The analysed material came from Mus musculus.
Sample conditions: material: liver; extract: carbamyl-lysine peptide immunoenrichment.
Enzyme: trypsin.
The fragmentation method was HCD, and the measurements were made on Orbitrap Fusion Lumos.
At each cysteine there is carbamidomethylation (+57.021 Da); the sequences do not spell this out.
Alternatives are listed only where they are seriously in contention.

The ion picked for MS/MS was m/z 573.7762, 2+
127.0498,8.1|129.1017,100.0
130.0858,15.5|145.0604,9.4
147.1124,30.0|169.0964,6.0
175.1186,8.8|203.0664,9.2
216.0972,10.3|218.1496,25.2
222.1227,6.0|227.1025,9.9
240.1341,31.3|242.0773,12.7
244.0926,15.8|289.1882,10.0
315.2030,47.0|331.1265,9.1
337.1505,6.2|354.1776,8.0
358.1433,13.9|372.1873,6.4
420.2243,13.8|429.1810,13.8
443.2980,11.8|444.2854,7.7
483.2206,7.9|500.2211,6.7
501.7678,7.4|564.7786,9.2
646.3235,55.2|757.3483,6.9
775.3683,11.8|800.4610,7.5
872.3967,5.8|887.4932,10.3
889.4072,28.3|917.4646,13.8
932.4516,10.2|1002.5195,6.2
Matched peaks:
| m/z | ion |
|---|---|
| 147.1124 | y1 +K |
| 218.1496 | y2 +A |
| 289.1882 | y3 +A |
| 420.2243 | y4 +M |
| 646.3235 | y6 +PE |
| 775.3683 | y7 +E |
| 889.4072 | y8 +N |
| 372.1873 | b3 +EKN |
| 129.1017 | y1-H2O |
| 130.0858 | y1-NH3 |
| 757.3483 | y7-H2O |
| 240.1341 | b2-H2O |
| 354.1776 | b3-H2O |
| 483.2206 | b4-H2O |
| 564.7786 | precursor-H2O 2+ |
| 216.0972 | internal-NE-CO |
| 227.1025 | internal-EP |
| 244.0926 | internal-NE |
| 358.1433 | internal-PEM |
| 429.1810 | internal-PEMA |
Candidates, best first: {"EKNEPEMAAK": "secure"}
Modified residues: none | Monoisotopic mass: 1145.5387 Da | Explained intensity: 67% | Bond coverage: 7 of 9 | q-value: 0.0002 | From protein: Alpha-2-macroglobulin receptor-associated protein (Lrpap1, P55302) | Taxon: Mus musculus | Neutral mass: 1145.538 Da